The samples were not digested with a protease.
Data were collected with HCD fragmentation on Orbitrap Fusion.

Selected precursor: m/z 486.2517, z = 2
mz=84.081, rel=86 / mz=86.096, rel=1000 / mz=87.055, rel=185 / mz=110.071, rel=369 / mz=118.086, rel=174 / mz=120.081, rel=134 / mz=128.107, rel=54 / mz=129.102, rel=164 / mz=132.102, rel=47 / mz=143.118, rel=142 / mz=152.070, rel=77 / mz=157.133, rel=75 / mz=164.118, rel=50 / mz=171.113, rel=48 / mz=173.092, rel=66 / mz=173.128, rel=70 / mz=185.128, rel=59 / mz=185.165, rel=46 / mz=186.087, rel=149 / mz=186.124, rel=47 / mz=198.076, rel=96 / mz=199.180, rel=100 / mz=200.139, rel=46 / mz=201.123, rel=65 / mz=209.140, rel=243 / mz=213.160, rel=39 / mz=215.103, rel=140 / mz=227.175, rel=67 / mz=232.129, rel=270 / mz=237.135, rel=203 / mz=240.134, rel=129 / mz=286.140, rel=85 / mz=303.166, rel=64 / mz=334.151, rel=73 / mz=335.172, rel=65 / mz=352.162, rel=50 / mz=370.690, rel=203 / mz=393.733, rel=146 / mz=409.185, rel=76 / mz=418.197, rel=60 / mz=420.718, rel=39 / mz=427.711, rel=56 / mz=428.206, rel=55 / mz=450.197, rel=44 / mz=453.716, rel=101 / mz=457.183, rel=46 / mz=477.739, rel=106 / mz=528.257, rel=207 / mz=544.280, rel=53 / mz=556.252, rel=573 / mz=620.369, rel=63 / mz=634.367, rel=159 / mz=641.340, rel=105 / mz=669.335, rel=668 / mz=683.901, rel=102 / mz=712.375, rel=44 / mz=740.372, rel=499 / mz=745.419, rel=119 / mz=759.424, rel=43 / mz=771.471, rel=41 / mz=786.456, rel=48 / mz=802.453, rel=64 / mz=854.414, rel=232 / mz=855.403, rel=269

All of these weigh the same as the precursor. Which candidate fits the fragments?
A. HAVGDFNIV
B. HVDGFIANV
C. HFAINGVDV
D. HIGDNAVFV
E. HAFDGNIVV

Answer: B, HVDGFIANV. Tally of matched b and y ions: 3 for A, 13 for B, 3 for C, 3 for D and 3 for E.

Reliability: 0.99
Peak assignments:
86.10,immonium L/I
87.06,immonium N
110.07,immonium H
118.09,y1+
120.08,immonium F
157.13,IA-CO internal
185.13,IA internal
186.09,AN internal
209.14,a2+
215.10,y2-NH3+
232.13,y2+
237.14,b2+
286.14,y3-NH3+
303.17,y3+
334.15,b3-H2O+
335.17,b6++
352.16,b3+
370.69,b7++
409.19,b4+
427.71,b8++
477.74,precursor-NH3++
528.26,a5+
556.25,b5+
641.34,a6+
669.34,b6+
712.38,a7+
740.37,b7+
854.41,b8+